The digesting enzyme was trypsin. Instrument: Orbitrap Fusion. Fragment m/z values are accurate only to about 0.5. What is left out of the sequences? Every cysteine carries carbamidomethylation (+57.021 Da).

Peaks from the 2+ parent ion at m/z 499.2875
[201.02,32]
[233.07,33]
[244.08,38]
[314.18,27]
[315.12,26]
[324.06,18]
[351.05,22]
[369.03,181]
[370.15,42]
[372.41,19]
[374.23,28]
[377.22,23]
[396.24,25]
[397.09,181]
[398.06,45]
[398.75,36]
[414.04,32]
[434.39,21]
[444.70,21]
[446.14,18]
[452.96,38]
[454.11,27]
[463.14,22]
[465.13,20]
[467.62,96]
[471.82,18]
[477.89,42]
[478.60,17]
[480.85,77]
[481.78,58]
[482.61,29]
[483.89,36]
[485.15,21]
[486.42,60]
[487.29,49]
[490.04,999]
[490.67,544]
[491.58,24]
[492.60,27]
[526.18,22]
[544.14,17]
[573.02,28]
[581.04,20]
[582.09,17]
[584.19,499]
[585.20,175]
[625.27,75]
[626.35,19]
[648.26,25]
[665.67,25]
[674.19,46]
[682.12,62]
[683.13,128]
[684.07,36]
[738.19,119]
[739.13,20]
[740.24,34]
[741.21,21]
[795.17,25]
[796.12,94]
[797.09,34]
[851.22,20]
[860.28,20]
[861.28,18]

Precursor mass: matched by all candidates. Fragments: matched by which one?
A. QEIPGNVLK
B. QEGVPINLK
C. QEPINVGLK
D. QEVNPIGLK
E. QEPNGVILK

B: QEGVPINLK. Matches (b and y ions) = 4 for A, 10 for B, 4 for C, 3 for D and 5 for E.

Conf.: 99%
Explained peaks: 374.23 -> y(3) | 584.19 -> y(5) | 683.13 -> y(6) | 740.24 -> y(7) | 414.04 -> b(4) | 738.19 -> b(7) | 397.09 -> b(4)-17 | 490.04 -> precursor-18(2+) | 398.06 -> b(4)-17 13C | 585.20 -> y(5) 13C | 684.07 -> y(6) 13C | 739.13 -> b(7) 13C | 741.21 -> y(7) 13C